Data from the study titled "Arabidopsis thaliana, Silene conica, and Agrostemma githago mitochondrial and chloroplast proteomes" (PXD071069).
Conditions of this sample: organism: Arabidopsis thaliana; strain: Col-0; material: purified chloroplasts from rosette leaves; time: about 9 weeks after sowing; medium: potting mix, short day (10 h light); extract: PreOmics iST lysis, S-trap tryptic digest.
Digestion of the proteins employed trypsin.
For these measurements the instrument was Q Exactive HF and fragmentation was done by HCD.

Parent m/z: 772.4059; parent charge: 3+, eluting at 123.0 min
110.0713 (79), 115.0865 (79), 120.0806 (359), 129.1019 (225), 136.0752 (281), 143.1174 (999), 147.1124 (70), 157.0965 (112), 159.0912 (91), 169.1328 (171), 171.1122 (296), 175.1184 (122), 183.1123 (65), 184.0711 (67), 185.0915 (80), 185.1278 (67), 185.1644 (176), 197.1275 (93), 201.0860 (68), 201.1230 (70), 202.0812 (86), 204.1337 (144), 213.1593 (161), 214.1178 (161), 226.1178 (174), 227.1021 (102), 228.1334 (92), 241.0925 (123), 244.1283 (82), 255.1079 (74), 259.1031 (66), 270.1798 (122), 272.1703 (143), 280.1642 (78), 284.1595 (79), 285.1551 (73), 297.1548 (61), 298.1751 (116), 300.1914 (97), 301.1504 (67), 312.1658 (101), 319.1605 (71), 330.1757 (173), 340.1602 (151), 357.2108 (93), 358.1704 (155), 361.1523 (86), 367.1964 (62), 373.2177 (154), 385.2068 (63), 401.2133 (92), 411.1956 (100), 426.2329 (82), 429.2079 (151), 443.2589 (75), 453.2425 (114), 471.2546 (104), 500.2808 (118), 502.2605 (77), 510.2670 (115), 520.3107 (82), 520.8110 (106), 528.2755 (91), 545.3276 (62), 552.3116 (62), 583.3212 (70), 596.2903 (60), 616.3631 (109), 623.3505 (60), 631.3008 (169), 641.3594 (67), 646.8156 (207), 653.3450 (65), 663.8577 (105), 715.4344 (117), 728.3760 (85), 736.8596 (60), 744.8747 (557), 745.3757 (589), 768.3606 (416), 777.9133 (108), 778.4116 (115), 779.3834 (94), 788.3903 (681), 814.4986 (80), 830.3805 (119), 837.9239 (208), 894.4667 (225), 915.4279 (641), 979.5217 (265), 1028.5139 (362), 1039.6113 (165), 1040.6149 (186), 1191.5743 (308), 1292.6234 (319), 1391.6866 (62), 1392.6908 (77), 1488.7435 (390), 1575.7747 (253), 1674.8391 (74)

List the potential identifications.
AVGGSGVLVSPVTYIFHEETPR (prob. 0.99)

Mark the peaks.
143.1174 → a2
788.3903 → y13^2
915.4279 → y7
745.3757 → y12^2 iso1
744.8747 → y12^2
768.3606 → y6
1488.7435 → y12
1028.5139 → y8
120.0806 → immonium F
1292.6234 → y10
1191.5743 → y9
171.1122 → b2
136.0752 → immonium Y
1575.7747 → y13
129.1019 → int VG-CO
894.4667 → y15^2
837.9239 → y14^2
646.8156 → y10^2
185.1644 → int VL-CO
226.1178 → int SGV-H2O
169.1328 → int PV-CO
631.3008 → y5
214.1178 → int VGG
213.1593 → int VL
373.2177 → y3
429.2079 → b6
272.1703 → y2
175.1184 → y1
270.1798 → int GVL
500.2808 → a7
298.1751 → int PVT
510.2670 → b7-H2O
157.0965 → int VG
411.1956 → b6-H2O
300.1914 → int LVS
779.3834 → y13-H2O^2
197.1275 → int PV
357.2108 → int SGVL
228.1334 → b3
401.2133 → a6
528.2755 → b7
202.0812 → int GGS
244.1283 → int SGV
185.0915 → int SP
110.0713 → immonium H
284.1595 → int VSP
280.1642 → int PVT-H2O
1392.6908 → y11 iso1
502.2605 → y4
1674.8391 → y14
285.1551 → b4
201.1230 → int VT
641.3594 → b8
184.0711 → int GGS-H2O
301.1504 → int VGGS
259.1031 → int GGSG
183.1123 → int VT-H2O
385.2068 → int SPVT
1391.6866 → y11
596.2903 → y9^2
623.3505 → b8-H2O

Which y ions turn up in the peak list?
y1, y2, y3, y4, y5, y6, y7, y8, y9, y10, y11, y12, y13, y14 and y15.

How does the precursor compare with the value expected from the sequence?
The computed m/z is 772.4059; the error is therefore +0.1 ppm.

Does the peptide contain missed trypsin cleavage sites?
None.

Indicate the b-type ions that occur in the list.
b2, b3, b4, b6, b7 and b8.